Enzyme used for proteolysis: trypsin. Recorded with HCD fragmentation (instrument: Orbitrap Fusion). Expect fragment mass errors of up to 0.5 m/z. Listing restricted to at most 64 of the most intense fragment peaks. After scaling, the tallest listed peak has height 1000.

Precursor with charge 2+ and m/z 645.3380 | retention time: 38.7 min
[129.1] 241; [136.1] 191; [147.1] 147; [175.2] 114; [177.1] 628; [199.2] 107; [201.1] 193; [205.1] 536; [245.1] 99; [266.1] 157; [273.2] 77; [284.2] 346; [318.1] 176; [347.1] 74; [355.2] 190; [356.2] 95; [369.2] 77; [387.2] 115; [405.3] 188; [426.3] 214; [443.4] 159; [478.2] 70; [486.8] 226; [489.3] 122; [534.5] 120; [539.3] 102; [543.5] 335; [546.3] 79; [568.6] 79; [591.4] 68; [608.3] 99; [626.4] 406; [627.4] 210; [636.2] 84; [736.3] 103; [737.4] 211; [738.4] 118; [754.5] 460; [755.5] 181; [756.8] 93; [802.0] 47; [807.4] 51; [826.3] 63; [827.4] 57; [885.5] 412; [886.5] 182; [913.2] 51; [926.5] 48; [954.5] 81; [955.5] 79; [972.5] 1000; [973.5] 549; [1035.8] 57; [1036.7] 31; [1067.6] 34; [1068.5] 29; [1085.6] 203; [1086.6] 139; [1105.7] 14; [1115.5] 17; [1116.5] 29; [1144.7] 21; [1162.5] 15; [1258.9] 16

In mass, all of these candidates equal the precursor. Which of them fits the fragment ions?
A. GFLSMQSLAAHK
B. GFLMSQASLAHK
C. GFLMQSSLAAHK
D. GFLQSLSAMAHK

Choose A, GFLSMQSLAAHK.

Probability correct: 99%
Marked peaks:
129.1 y1-H2O
147.1 y1
177.1 a2
205.1 b2
266.1 y2-H2O
284.2 y2
318.1 b3
355.2 y3
387.2 b4-H2O
405.3 b4
426.3 y4
443.4 y8 2+
486.8 y9 2+
534.5 y10-H2O 2+
539.3 y5
543.5 y10 2+
626.4 y6
627.4 y6 isotope
736.3 y7-H2O
737.4 y7-NH3
738.4 y7-NH3 isotope
754.5 y7
755.5 y7 isotope
885.5 y8
886.5 y8 isotope
954.5 y9-H2O
972.5 y9
973.5 y9 isotope
1067.6 y10-H2O
1085.6 y10
1086.6 y10 isotope